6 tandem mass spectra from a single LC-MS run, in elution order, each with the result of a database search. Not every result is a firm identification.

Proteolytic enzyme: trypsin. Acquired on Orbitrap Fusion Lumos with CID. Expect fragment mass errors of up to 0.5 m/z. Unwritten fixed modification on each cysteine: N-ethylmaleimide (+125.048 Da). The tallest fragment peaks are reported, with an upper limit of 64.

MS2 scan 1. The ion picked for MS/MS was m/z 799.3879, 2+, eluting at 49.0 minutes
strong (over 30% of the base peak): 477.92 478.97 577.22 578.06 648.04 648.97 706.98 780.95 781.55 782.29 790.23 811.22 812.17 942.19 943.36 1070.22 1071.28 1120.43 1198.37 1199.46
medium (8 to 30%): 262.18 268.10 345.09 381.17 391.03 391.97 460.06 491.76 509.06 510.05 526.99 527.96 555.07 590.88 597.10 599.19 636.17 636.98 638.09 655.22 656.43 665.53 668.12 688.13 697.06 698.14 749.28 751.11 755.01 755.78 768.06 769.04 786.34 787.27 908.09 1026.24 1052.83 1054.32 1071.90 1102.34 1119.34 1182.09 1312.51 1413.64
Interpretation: SPTLQQMYAVSESR picked at isotope +1 (98%)
Modified residues: none | Matched intensity: 39%
Assigned peaks: 268.10 b(3)-H2O, 381.17 b(4)-H2O, 391.03 y(3), 460.06 y(4)-H2O, 477.92 y(4), 509.06 b(5)-H2O, 526.99 b(5), 577.22 y(5), 638.09 b(6)-NH3, 648.04 y(6), 648.97 y(6) isotope, 655.22 b(6), 706.98 y(12)++, 768.06 b(7)-H2O, 769.04 b(7)-NH3, 786.34 b(7), 787.27 b(7) isotope, 811.22 y(7), 942.19 y(8), 943.36 y(8) isotope, 1070.22 y(9), 1102.34 b(10)-NH3, 1119.34 b(10), 1198.37 y(10)

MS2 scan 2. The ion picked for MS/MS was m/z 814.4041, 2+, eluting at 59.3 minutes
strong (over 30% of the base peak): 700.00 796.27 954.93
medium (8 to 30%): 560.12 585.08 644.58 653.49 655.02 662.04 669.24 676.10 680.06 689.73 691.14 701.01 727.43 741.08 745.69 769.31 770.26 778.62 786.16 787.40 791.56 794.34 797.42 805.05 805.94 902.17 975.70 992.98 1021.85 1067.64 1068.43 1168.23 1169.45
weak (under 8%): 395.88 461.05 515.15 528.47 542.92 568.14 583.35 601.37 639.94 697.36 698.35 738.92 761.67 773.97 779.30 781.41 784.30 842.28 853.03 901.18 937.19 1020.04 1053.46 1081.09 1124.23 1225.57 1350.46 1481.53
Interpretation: SSFHTLYEDSLSLK picked at isotope +1 (99%)
Modified residues: none | Matched intensity: 15%
Assigned peaks: 560.12 b(5), 585.08 y(10)++, 653.49 y(11)++, 662.04 y(6), 791.56 y(7), 805.05 precursor-H2O++, 1067.64 y(9)

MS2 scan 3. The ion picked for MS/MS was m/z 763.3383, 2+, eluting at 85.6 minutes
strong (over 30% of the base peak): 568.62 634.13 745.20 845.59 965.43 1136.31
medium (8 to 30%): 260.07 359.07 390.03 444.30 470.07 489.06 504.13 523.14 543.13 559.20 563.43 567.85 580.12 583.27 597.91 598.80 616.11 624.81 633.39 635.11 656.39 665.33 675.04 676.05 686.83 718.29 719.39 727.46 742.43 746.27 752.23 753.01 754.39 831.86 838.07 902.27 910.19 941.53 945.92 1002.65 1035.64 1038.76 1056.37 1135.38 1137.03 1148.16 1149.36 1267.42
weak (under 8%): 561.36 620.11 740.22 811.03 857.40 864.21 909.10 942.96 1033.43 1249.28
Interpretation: EEMPEFSWNDLK picked at isotope +1 (99%)
Modified residues: none | Matched intensity: 29%
Assigned peaks: 260.07 y(2), 390.03 b(3), 489.06 y(4), 568.62 y(9)++, 616.11 b(5), 634.13 y(10)++, 675.04 y(5), 745.20 b(6)-H2O or y(6)-NH3, 909.10 y(7), 1135.38 y(9), 1249.28 y(10)-NH3

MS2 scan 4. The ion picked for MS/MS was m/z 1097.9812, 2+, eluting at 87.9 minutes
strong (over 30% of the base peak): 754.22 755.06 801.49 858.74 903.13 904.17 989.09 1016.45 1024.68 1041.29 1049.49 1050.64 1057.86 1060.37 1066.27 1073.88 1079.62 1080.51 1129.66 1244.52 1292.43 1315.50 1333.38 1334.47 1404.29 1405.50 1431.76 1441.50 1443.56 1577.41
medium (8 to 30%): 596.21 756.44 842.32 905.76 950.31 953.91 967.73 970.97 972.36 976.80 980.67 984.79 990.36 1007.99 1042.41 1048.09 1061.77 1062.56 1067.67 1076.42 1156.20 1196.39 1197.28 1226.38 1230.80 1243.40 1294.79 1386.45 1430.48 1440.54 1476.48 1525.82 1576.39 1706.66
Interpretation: SNWVMTAAHCVDSPMTYR picked at isotope +1 (60%)
Assigned peaks: 754.22 y(6), 755.06 y(6) isotope, 950.31 y(8)-H2O, 1196.39 y(9), 1226.38 b(10), 1333.38 y(10), 1386.45 y(11)-H2O, 1404.29 y(11), 1440.54 b(12), 1576.39 y(13)

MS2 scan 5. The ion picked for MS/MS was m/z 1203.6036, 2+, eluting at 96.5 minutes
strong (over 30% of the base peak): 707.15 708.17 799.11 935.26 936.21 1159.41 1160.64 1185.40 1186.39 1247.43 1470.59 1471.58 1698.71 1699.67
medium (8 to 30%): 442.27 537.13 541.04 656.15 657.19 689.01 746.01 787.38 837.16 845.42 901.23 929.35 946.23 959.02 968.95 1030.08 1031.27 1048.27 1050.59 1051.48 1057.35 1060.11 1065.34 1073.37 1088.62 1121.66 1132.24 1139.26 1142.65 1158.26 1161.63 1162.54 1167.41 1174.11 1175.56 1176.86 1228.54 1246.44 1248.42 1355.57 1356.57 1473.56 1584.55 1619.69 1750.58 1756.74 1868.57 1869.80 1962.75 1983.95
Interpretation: SRAEIVMN[+0.9840]EEPVDLDGLNYLK (55%); SRAEIVMNEEPVDLDGLNYLK picked at isotope +1 (35%)
Deamidation and a 13C precursor both add about 1 Da.
Assigned peaks for the first candidate: 537.13 y(4), 656.15 b(6), 707.15 y(6), 787.38 b(7), 935.26 y(8), 936.21 y(8) isotope, 1031.27 b(9), 1050.59 y(9), 1051.48 y(9) isotope, 1228.54 y(11)-H2O, 1246.44 y(11), 1471.58 b(13), 1584.55 b(14), 1619.69 y(14), 1699.67 b(15), 1750.58 y(15), 1756.74 b(16), 1869.80 b(17), 1962.75 y(17), 1983.95 b(18)

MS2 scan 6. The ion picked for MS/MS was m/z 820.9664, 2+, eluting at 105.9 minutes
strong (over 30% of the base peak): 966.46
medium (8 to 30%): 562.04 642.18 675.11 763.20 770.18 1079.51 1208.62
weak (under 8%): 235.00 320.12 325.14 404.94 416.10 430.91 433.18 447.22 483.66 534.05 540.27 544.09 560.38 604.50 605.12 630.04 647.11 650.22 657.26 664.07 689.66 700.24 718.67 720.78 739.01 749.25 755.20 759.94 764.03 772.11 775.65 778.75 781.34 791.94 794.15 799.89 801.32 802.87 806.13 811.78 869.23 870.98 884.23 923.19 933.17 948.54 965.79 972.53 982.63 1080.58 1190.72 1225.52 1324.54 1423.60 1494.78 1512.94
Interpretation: DFGIEIPVKPEVVAK (99%)
Modified residues: none | Matched intensity: 72%
Assigned peaks: 235.00 a(2), 320.12 b(3), 404.94 a(4), 416.10 y(4), 433.18 b(4), 483.66 y(9)++, 534.05 a(5), 544.09 b(5)-H2O, 562.04 b(5), 642.18 y(6), 647.11 a(6), 657.26 b(6)-H2O, 675.11 b(6), 763.20 y(14)++, 770.18 y(7), 772.11 b(7), 811.78 precursor-H2O++, 948.54 y(9)-H2O, 966.46 y(9), 1079.51 y(10), 1080.58 y(10) isotope, 1208.62 y(11), 1225.52 b(11), 1324.54 b(12), 1423.60 b(13), 1494.78 b(14)